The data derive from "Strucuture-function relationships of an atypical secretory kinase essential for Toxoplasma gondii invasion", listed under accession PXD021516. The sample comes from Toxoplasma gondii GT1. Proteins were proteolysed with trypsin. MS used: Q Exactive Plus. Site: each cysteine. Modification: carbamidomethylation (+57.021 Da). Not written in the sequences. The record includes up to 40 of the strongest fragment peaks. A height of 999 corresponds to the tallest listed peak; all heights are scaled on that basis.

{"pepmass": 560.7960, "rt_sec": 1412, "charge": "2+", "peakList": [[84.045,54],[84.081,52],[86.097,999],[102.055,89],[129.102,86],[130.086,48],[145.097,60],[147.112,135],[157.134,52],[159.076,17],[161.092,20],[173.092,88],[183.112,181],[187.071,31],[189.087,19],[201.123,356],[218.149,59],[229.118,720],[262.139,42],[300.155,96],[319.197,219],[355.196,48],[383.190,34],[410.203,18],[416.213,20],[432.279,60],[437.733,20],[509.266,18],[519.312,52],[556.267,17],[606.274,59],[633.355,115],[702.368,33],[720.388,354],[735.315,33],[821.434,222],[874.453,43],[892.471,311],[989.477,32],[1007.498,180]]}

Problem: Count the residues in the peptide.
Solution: 11 residues in total.

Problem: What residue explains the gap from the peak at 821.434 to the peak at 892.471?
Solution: Between the peaks lies a gap of 71.037, matching alanine (A), for which the residue mass is 71.037.

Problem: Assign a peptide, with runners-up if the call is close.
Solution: LDATSNSITAK (very high)

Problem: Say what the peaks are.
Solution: 84.081 (imm. K-NH3); 86.097 (imm. L/I); 129.102 (y1-H2O); 130.086 (y1-NH3); 145.097 (internal AT-CO); 147.112 (y1); 159.076 (internal DA-CO); 161.092 (internal TS-CO); 173.092 (internal AT); 187.071 (internal DA); 189.087 (internal TS); 201.123 (a2); 218.149 (y2); 229.118 (b2); 300.155 (b3); 319.197 (y3); 383.190 (b4-H2O); 416.213 (internal NSIT); 432.279 (y4); 437.733 (y9-H2O(2+)); 519.312 (y5); 633.355 (y6); 720.388 (y7); 821.434 (y8); 874.453 (y9-H2O); 892.471 (y9); 1007.498 (y10)

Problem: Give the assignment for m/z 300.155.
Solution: The identity of the m/z 300.155 peak is b3: the first 3 residues (LDA), charge 1+.